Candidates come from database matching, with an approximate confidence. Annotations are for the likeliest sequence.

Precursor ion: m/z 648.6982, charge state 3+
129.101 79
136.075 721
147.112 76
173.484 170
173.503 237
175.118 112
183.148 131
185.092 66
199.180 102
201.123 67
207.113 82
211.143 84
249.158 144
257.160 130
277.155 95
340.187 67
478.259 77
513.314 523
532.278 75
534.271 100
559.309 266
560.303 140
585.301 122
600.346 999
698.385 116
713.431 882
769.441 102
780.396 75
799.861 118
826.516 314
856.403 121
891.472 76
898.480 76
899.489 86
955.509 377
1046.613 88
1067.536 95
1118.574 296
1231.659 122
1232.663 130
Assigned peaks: 175.118 is y1 +R; 513.314 is y4 +PIQ; 257.160 is y4++; 600.346 is y5 +S; 713.431 is y6 +L; 826.516 is y7 +L; 1046.613 is y9 +GY; 559.309 is b5; 769.441 is b7 +PL; 898.480 is b8 +E; 955.509 is b9 +G; 478.259 is b9++; 1118.574 is b10 +Y; 1231.659 is b11 +L; 899.489 is y16-H2O++; 183.148 is int IP-CO; 185.092 is int SP; 201.123 is int LS; 211.143 is int IP; 249.158 is int YL-CO; 277.155 is int YL; 340.187 is int PLE; 136.075 is imm(Y); 1232.663 is b11 iso1
Plausible peptides:
1. KTTDIPLEGYLLSPIQR, probability 99%
Modified residues: none; Precursor error: -0.0 ppm; Share of listed intensity explained: 77%; Bonds covered: 9 of 16; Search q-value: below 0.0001; Taxon: Mus musculus; Measured neutral mass: 1943.073 Da; Order not shown by the fragments: K1-I5, P6-L7, P14-Q16

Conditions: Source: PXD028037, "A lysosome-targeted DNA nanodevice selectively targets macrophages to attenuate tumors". Species: Mus musculus. The digest was prepared with trypsin. Note that the data were acquired on Orbitrap Fusion Lumos with HCD fragmentation.